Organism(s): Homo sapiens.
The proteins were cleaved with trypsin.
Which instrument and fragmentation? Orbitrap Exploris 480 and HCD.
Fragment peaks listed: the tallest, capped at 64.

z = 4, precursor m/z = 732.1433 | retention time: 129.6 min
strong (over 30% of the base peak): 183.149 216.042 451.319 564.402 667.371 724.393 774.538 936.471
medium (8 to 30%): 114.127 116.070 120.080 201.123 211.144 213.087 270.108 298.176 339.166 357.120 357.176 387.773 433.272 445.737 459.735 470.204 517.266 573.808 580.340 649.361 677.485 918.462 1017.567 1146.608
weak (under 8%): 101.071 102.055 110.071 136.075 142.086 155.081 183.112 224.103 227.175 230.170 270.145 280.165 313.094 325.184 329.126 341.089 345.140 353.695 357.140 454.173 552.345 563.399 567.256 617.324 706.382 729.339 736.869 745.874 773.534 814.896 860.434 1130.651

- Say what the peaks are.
  y1 451.319, y2 564.402, y3 677.485, y4 774.538, y4++ 387.773, y5 1017.567, y6 1130.651, b1 433.272, b2 580.340, b3 667.371, b4 724.393, b6 936.471, b8 1146.608, b3-H2O 649.361, b4-H2O 706.382, b6-H2O 918.462, a2 552.345, GP internal 155.081, LS-H2O internal 183.112, PL-CO internal 183.149, LS internal 201.123, PL internal 211.144, PD internal 213.087, LL internal 227.175, GPD internal 270.108, PLS-H2O internal 280.165, PLS internal 298.176, Y(+79.97)P-CO internal 313.094, LY(+79.97)-CO internal 329.126, Y(+79.97)P internal 341.089, LY(+79.97) internal 357.120, SGPD internal 357.140, LY(+79.97)P internal 454.173, LLY(+79.97) internal 470.204, LLY(+79.97)P internal 567.256, Q immonium 101.071, F immonium 120.080, Y immonium 136.075, Y(ph) immonium 216.042

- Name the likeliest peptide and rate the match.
  * (+304.21)-QFSGPDPLSSTSSSLLY(+79.97)PLIK(+304.21) [0.95]

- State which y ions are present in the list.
  y1, y2, y3, y4, y5 and y6.

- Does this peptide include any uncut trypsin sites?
  Zero missed sites.